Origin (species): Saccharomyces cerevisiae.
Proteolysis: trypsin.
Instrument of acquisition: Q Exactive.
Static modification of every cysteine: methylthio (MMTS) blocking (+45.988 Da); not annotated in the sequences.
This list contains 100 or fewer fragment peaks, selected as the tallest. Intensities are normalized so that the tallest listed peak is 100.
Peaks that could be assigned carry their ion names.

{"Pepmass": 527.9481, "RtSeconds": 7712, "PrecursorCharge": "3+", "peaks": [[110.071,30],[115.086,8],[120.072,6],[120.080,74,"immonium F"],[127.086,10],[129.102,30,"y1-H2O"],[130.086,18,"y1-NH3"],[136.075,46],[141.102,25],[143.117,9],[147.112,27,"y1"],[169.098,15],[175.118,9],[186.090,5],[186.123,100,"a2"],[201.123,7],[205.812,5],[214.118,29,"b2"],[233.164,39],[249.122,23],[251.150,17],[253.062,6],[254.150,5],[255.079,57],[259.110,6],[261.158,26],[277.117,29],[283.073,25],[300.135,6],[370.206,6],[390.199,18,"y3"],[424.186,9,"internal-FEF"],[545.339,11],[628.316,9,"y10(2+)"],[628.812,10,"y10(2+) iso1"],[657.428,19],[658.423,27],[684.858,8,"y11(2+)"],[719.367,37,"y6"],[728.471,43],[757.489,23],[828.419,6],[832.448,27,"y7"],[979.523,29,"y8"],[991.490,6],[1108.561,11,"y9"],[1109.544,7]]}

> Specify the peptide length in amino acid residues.
It has 13 residues.

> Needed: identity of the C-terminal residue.
Lysine (K).

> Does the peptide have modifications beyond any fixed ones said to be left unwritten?
None.

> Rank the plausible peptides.
NVIFEFLSNKNEK
Reliability: near certain, 99%